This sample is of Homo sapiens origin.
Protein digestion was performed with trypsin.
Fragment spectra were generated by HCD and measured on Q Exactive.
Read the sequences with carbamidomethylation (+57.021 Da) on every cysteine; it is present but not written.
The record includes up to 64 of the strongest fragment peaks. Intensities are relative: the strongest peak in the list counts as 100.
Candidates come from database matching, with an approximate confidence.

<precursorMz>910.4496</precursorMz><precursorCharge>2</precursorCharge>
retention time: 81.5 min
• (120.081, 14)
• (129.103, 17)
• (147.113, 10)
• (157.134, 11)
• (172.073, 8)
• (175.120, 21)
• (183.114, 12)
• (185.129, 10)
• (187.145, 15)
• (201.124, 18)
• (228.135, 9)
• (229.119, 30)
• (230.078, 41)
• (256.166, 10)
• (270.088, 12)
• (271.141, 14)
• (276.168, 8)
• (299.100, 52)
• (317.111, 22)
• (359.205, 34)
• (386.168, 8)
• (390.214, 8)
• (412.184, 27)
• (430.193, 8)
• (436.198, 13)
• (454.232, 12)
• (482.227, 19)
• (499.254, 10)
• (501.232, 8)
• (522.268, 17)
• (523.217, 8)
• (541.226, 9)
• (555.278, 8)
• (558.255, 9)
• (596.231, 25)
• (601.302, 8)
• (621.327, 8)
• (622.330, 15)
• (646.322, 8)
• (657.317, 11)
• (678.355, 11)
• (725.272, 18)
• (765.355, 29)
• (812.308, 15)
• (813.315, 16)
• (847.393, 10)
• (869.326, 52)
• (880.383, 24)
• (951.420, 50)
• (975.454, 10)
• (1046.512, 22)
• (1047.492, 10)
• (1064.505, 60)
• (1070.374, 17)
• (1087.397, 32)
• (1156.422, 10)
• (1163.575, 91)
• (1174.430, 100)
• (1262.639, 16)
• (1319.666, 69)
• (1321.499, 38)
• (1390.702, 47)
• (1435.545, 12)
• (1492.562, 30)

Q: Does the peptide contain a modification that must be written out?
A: No.

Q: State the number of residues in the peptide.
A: Number of residues: 17.

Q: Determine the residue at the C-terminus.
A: R = arginine.

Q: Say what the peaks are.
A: 175.120 -> y1, 359.205 -> y3, 522.268 -> y4, 765.355 -> y6, 880.383 -> y7, 951.420 -> y8, 1064.505 -> y9, 1163.575 -> y10, 1262.639 -> y11, 1319.666 -> y12, 1390.702 -> y13, 230.078 -> b2, 317.111 -> b3, 430.193 -> b4, 501.232 -> b5, 558.255 -> b6, 657.317 -> b7, 299.100 -> b3-H2O, 412.184 -> b4-H2O, 541.226 -> b6-NH3, 157.134 -> int(LA-CO), 183.114 -> int(SL-H2O), 185.129 -> int(LA), 201.124 -> int(SL), 228.135 -> int(AGV), 256.166 -> int(GVV)

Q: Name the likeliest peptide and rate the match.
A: NDSLAGVVIADNEYPSR
Conf.: 99%

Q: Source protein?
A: Synaptobrevin homolog YKT6 (YKT6, O15498), residues 72 to 88.

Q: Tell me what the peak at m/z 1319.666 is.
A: m/z 1319.666 is assigned as y12, that is, the last 12 residues (GVVIADNEYPSR), charge 1+.